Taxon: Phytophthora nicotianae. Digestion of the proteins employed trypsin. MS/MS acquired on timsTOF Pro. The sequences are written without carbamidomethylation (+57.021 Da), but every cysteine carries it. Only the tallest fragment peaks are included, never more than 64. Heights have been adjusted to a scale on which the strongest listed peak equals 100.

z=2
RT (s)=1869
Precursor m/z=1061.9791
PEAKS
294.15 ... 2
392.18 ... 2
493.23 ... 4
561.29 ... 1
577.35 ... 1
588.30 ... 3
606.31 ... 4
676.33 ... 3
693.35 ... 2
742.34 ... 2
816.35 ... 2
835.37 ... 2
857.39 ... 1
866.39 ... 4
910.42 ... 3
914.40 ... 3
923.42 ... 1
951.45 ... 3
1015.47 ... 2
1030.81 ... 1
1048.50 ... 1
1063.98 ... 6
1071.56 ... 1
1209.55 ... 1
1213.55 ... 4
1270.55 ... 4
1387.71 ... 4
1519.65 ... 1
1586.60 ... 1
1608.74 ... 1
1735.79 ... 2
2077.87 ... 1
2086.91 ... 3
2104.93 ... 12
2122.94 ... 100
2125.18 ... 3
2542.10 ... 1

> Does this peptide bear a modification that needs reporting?
Modified: yes (oxidation on M18).

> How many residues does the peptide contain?
19 amino acid residues.

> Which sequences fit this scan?
DYLTLSCGPTTGDGDYLM[+15.9949]K
Probability: 0.99

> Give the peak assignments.
y2+ 294.15, b3+ 392.18, b4+ 493.23, b5-H2O+ 588.30, b5+ 606.31, b6+ 693.35, y6+ 742.34, b7-H2O+ 835.37, y7+ 857.39, y16++ 866.39, b8+ 910.42, y8+ 914.40, y9-CH4SO+ 951.45, b11+ 1209.55, y11+ 1213.55, y12+ 1270.55, parent+ 2122.94

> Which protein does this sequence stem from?
Purple acid phosphatase (AM587_10017774, A0A0W8BZI5), residues 100 to 118; the same sequence is also encoded elsewhere (other genes: 3).

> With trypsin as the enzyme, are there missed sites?
Zero missed sites.

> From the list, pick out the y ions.
y2, y6, y7, y8, y11, y12 and y16.

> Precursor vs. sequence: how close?
m/z calculated: 1061.9690. Resulting error: +9.5 ppm.